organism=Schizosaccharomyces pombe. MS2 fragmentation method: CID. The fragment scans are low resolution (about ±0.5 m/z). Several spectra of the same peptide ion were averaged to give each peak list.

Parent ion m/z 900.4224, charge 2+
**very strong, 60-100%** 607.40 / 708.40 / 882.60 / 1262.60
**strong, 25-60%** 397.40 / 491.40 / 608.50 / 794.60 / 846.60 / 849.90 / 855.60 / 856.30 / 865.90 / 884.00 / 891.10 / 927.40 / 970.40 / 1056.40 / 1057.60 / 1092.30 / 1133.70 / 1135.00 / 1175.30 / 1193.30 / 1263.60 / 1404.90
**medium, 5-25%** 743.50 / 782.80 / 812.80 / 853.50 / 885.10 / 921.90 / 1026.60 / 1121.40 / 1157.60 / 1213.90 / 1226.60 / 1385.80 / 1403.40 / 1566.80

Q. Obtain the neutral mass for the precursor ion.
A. Computed: 1798.830 Da. Method: (m/z − 1.00728) × 2.

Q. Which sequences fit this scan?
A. SSLSYEYDFTPIYSK (almost certain)

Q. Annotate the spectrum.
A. y5 = 607.40 | y10 = 1262.60 | y6 = 708.40 | b10 = 1193.30 | y8 = 970.40 | y9 = 1133.70 | y3 = 397.40 | y7 = 855.60 | y10 13C = 1263.60 | y5 13C = 608.50 | b9 = 1092.30 | b8-18 = 927.40 | b12-18 = 1385.80 | b12 = 1403.40 | b13 = 1566.80

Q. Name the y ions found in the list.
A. y3, y5, y6, y7, y8, y9 and y10.

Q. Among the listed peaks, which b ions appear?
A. b9, b10, b12 and b13.

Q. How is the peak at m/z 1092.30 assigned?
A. The ion b9 gives the peak at m/z 1092.30; it corresponds to the first 9 residues (SSLSYEYDF), charge 1+.